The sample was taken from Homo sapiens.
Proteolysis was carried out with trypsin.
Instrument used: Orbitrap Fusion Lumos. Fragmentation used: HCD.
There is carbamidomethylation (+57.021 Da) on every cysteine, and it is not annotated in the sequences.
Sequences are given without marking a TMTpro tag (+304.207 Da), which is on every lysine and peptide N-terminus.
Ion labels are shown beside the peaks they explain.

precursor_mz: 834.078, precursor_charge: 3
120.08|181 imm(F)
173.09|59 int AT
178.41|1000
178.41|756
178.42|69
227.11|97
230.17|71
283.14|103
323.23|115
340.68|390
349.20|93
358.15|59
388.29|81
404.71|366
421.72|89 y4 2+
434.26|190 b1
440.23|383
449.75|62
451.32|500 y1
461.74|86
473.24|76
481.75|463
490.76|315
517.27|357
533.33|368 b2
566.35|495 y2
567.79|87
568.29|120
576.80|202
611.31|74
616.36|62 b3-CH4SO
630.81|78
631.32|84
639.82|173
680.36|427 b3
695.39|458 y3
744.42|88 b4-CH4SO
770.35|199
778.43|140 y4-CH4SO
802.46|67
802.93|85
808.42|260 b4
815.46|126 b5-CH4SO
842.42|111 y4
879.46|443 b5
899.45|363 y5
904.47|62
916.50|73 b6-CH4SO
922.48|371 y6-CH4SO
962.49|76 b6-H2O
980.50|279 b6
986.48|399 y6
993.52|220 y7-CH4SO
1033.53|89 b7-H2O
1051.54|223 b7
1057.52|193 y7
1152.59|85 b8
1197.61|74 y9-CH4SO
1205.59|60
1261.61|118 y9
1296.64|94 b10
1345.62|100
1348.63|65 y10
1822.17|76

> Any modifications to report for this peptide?
Yes. Present: oxidation on M3 and oxidation on M15.

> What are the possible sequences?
{"EVM[Oxidation]QATATSGFASGM[Oxidation]EDK": 0.99}

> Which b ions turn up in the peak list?
b1, b2, b3, b4, b5, b6, b7, b8 and b10.

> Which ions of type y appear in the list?
y1, y2, y3, y4, y5, y6, y7, y9 and y10.